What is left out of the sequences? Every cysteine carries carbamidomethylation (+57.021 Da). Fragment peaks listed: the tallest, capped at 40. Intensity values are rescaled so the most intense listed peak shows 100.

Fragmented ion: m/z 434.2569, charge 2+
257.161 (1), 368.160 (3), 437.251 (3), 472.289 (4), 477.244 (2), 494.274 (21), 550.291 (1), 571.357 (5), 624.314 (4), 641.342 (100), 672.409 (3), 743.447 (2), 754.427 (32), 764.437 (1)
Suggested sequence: LLFGYVR (confidence 99%)
Elemental formula: C43H66N10O9
Precursor mass error: -2.5 ppm
Bond coverage: 4 of 6
Observed mass: 866.499 Da
Ions assigned: y3+ (437.251); y4+ (494.274); y5+ (641.342); y6+ (754.427); y2-NH3+ (257.161); y4-NH3+ (477.244); y5-NH3+ (624.314); internal FGY (368.160)

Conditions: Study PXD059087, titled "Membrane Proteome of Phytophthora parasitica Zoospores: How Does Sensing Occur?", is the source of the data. Organism(s): Phytophthora nicotianae. Conditions of this sample: material: zoospore flagella membrane fraction; time: zoospore stage; medium: V8 liquid medium, then 2% water agar for 7 days, zoospores released in water; extract: membrane-enriched (Mem-PER), SDS-PAGE gel band in-gel tryptic digest. Cleaved with trypsin. The spectra were recorded on timsTOF Pro.